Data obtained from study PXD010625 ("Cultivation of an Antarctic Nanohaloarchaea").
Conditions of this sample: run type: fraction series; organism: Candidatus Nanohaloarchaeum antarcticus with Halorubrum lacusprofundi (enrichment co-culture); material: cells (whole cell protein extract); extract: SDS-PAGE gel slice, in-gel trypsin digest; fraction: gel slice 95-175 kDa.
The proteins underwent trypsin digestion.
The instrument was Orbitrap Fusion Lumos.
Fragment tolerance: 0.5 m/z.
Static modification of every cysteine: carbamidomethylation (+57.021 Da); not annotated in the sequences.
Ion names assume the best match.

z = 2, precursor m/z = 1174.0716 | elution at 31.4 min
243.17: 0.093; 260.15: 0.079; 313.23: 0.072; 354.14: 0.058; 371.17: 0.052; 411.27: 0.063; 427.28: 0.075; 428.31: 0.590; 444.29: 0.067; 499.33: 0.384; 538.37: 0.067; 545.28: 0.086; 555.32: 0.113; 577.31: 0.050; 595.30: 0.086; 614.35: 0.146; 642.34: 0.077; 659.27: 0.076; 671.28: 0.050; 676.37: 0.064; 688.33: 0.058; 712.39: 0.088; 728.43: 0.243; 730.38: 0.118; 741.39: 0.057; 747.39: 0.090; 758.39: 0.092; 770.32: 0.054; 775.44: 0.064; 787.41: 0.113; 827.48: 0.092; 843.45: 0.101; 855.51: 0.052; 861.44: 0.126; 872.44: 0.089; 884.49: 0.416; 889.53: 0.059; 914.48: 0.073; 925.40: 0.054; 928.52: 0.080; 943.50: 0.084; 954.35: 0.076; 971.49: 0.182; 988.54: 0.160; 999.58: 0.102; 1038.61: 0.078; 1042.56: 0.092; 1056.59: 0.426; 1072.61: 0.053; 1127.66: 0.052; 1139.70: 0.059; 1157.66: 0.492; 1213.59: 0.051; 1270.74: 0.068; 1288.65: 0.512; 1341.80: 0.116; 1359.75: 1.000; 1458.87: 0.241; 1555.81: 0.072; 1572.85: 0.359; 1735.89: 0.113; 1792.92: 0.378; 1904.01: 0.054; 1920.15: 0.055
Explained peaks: y2 (260.15), y4 (428.31), y5 (499.33), y6 (614.35), y7 (728.43), y8 (827.48), y9 (884.49), y10 (999.58), y11 (1056.59), y12 (1157.66), y13 (1288.65), y14 (1359.75), y15 (1458.87), y16 (1572.85), y17 (1735.89), y18 (1792.92), b4 (427.28), b5 (555.32), b7 (775.44), b8 (889.53), b9 (988.54), y2-17 (243.17), y4-17 (411.27), y11-18 (1038.61), y12-18 (1139.70), y13-18 (1270.74), y16-17 (1555.81), y19-17 (1904.01), b5-17 (538.37), b6-17 (595.30), b7-17 (758.39), b8-17 (872.44), b9-17 (971.49), b10-17 (1042.56), a7 (747.39), a8 (861.44)
ID: ALQNQGYNVAMTGDGVNDAPALK
Confidence in the match: 0.99
PTMs: none | Elemental formula: C99H159N29O35S | Theoretical neutral mass: 2346.1274 Da | Precursor mass error: +0.5 ppm | Bond coverage: 17 of 22 | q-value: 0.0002 | Order taken from the database: A1-N4, P20-A21, L22-K23